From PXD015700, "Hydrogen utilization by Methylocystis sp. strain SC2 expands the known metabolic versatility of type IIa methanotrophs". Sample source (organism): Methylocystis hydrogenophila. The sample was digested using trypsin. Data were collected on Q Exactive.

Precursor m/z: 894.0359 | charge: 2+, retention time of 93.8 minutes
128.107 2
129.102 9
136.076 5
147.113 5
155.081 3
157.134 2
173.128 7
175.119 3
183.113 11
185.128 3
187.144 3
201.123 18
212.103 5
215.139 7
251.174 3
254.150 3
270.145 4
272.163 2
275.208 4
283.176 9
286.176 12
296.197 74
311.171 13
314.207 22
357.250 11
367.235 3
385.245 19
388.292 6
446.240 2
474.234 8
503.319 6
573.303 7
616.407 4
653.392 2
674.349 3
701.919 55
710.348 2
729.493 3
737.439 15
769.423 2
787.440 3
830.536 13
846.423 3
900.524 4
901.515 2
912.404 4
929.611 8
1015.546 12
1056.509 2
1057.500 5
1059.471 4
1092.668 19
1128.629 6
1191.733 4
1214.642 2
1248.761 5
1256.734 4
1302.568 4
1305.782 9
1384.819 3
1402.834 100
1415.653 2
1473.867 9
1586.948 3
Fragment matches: 147.113 y1 +K, 275.208 y2 +K, 388.292 y3 +I, 503.319 y4 +D, 616.407 y5 +L, 729.493 y6 +L, 830.536 y7 +T, 929.611 y8 +V, 1092.668 y9 +Y, 1191.733 y10 +V, 1248.761 y11 +G, 1305.782 y12 +G, 653.392 y12++, 1402.834 y13 +P, 701.919 y13++, 1473.867 y14 +A, 737.439 y14++, 1586.948 y15 +L, 201.123 b2 +VT, 314.207 b3 +L, 385.245 b4 +A, 129.102 y1-H2O, 1384.819 y13-H2O, 183.113 b2-H2O, 296.197 b3-H2O, 367.235 b4-H2O, 173.128 a2, 357.250 a4, 155.081 PG internal, 157.134 LA-CO internal, 185.128 LA internal, 187.144 TL-CO internal, 212.103 PGG internal, 215.139 TL internal, 286.176 TLA internal, 311.171 PGGV internal, 474.234 PGGVY internal, 573.303 PGGVYV internal, 136.076 imm(Y)
Candidate sequences:
#1 VTLAPGGVYVTLLDIKK	secure
PTMs: none
Calculated mass: 1786.0604 Da
Residues the ladder does not order: V1-T2